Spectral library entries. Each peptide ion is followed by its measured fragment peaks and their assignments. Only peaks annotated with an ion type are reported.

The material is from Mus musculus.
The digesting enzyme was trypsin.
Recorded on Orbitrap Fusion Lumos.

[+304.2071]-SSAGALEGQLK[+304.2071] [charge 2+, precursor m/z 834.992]
287.135 5 int(SAGA)
305.214 46 whole tag
364.251 7 a1
392.246 41 b1
451.284 8 a2
451.319 100 y1
461.266 7 b2-H2O
479.279 23 b2
522.320 13 a3
550.315 32 b3
564.404 55 y2
607.337 38 b4
650.379 28 a5
678.374 89 b5
692.462 9 y3
749.484 68 y4
763.462 14 a6
791.458 53 b6
878.525 32 y5
892.508 7 a7
920.500 66 b7
977.521 24 b8
991.611 29 y6
1062.651 11 y7
1077.583 18 a9
1105.580 59 b9
1119.669 25 y8
1218.662 29 b10
1277.736 18 y10
Chance of being right: 99%

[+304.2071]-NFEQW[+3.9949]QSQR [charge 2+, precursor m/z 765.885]
158.092 18 y1-NH3
175.119 79 y1
305.214 84 whole tag
373.181 16 y3-NH3
390.208 24 y3
419.257 71 b1
518.265 18 y4
566.325 31 b2
691.316 100 y5-NH3
708.344 26 y5
823.426 42 b4
836.401 59 y6
1013.500 40 b5
1112.511 32 y8
Chance of being right: 90%